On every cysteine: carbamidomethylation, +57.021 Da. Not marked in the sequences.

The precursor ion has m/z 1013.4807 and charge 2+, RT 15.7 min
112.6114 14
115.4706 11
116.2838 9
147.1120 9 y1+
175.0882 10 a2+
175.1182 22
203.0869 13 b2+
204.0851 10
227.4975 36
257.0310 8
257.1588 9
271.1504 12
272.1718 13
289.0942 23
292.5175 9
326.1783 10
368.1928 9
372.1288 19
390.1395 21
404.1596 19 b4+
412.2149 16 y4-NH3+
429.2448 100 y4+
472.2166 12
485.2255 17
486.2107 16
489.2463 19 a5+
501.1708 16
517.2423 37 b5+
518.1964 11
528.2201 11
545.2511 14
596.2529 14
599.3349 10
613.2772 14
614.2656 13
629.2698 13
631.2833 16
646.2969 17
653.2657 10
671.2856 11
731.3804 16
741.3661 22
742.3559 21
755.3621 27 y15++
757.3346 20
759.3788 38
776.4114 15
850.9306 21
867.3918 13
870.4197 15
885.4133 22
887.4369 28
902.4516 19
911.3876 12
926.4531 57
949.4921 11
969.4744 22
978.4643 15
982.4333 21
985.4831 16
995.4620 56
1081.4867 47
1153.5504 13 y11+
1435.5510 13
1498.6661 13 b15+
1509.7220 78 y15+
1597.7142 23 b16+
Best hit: MASNLPSTADSSHQAVPANK
ID confidence: 90%
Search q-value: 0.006
Protein: Spermatosis associated serine rich 2 like (SPATS2L, A0A3Q1NMR2)
Organism: Bos taurus
Observed mass: 2024.947 Da

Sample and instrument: Source organism: Bos taurus. Sample details: strain: Holstein; material: rumen epithelium. The proteins had been digested by trypsin. How were the spectra acquired? On Q Exactive HF, using HCD.